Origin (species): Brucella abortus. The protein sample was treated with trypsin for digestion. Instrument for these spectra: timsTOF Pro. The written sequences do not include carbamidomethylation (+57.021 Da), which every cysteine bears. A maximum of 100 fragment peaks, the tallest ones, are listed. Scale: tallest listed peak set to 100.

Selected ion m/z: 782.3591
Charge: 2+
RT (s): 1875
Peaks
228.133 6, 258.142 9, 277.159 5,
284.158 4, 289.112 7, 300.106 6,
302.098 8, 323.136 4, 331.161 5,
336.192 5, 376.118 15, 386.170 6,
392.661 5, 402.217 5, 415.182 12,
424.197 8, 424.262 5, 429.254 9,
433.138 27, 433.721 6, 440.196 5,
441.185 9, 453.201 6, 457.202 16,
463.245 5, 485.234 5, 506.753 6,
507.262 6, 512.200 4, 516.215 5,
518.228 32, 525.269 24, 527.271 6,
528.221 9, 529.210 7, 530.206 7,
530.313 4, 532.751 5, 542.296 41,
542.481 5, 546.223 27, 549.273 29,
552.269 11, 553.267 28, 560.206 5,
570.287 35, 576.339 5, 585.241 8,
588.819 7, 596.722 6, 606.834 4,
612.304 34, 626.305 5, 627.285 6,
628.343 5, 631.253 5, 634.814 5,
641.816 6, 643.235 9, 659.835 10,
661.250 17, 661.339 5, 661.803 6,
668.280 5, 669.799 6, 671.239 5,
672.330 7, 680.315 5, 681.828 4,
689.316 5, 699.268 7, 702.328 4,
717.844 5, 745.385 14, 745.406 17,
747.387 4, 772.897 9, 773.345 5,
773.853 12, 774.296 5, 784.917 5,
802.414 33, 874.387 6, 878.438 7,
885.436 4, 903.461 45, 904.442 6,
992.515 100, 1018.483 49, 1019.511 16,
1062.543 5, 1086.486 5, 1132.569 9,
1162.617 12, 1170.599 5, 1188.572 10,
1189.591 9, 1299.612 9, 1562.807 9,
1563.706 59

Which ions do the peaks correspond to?
549.273  y5
745.385  y7
802.414  y8
903.461  y9
1018.483  y10
1188.572  y12
376.118  b3
433.138  b4
546.223  b5
661.250  b6
1086.486  b11
258.142  y2-H2O
885.436  y9-H2O
1170.599  y12-H2O
1299.612  y13-H2O
528.221  b5-H2O
643.235  b6-H2O
518.228  a5
773.345  precursor-H2O^2
773.853  precursor-NH3^2
1563.706  precursor
302.098  int. DEG
415.182  int. DEGL

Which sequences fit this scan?
MDEGLDTGPVAMAEK
How sure: 0.99
Also possible: nothing close